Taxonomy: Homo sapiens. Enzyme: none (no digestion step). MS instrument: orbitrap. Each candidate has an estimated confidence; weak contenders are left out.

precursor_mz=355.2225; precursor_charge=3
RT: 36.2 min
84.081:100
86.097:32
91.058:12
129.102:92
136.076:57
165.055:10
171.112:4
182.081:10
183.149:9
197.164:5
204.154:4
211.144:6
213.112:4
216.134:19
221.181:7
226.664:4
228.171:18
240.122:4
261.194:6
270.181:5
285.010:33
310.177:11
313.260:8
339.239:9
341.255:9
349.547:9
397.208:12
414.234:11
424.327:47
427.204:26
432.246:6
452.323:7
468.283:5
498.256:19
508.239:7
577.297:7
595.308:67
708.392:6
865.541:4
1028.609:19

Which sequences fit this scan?
KVKIPTSKY [very high, 99%]

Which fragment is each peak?
182.081 = y(1) | 310.177 = y(2) | 397.208 = y(3) | 498.256 = y(4) | 595.308 = y(5) | 708.392 = y(6) | 468.283 = y(8) 2+ | 228.171 = b(2) | 577.297 = y(5)-H2O | 211.144 = b(2)-NH3 | 339.239 = b(3)-NH3 | 452.323 = b(4)-NH3 | 226.664 = b(4)-NH3 2+ | 349.547 = parent-NH3 3+ | 341.255 = int(VKI) | 414.234 = int(PTSK) | 84.081 = Imm-K-NH3 | 86.097 = Imm-L/I | 136.076 = Imm-Y